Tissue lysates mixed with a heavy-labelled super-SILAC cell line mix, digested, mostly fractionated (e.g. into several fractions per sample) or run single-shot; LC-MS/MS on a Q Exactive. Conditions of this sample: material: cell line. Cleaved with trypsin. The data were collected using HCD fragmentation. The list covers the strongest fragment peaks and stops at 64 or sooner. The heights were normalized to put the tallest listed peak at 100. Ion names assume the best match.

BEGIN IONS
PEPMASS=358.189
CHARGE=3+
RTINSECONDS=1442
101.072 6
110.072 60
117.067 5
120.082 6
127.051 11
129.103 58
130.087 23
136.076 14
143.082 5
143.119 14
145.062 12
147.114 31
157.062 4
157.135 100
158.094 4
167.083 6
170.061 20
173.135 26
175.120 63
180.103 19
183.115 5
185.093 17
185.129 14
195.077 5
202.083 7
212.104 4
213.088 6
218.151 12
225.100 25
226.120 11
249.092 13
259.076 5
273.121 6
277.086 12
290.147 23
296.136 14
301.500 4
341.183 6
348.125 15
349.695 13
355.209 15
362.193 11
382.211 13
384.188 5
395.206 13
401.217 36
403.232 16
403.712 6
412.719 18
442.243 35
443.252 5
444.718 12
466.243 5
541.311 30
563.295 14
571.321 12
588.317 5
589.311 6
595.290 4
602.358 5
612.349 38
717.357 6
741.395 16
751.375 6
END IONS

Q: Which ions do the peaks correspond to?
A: {"y(1) +K": 147.11, "y(2) +A": 218.15, "y(3) +H": 355.21, "y(4) +S": 442.24, "y(5) +V": 541.31, "y(6) +A": 612.35, "y(7) +E": 741.40, "y(8)++ +M(+15.99)": 444.72, "b(2) +AL": 185.13, "y(1)-H2O": 129.10, "y(1)-NH3": 130.09, "y(7)-H2O++": 362.19, "y(8)-CH4SO++": 412.72, "a(2)": 157.14, "SHA internal": 296.14, "M(+15.99)EA internal": 348.13, "AVSH internal": 395.21, "immonium H": 110.07}

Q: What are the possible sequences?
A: {"ALM(+15.99)EAVSHAK": "99%"}

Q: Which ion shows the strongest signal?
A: The peak at m/z 157.135 comes from a(2), that is, the first 2 residues (AL), charge 1+, minus CO.